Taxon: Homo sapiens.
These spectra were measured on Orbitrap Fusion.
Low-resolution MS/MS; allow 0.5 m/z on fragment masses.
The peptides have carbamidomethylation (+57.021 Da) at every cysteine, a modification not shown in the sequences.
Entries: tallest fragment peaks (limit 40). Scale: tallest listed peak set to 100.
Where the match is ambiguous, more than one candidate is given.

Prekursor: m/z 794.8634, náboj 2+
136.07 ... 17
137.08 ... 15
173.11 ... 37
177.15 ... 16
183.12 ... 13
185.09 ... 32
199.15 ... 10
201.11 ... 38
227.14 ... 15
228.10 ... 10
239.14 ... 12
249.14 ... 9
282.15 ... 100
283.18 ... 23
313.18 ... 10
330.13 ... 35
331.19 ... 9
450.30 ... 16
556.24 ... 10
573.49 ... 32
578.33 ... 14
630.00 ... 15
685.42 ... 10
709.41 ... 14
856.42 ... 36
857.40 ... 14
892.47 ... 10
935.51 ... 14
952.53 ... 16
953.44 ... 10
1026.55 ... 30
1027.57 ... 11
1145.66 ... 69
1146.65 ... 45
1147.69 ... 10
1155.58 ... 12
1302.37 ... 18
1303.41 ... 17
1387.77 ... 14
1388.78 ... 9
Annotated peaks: 185.09: y1 | 313.18: y2 | 450.30: y3 | 578.33: y4 | 709.41: y5 | 856.42: y6 | 1026.55: y8 | 1155.58: y9 | 952.53: y7-NH3 | 177.15: a2 | 857.40: y6 isotope | 953.44: y7-NH3 isotope | 1027.57: y8 isotope
Peptide matches:
- GFNDEGIFMQHQR[Label:13C(6)15N(4)] (99%)
Formula: C62[13C]6H99N17[15N]4O21S; Theoretical neutral mass: 1587.7128 Da; Precursor error: -0.3 ppm; Intensity explained: 27%; Protein match: Zinc finger protein 629 (ZNF629, Q9UEG4); Precursor neutral mass: 1587.712 Da; Order not shown by the fragments: G1-D4, G6-I7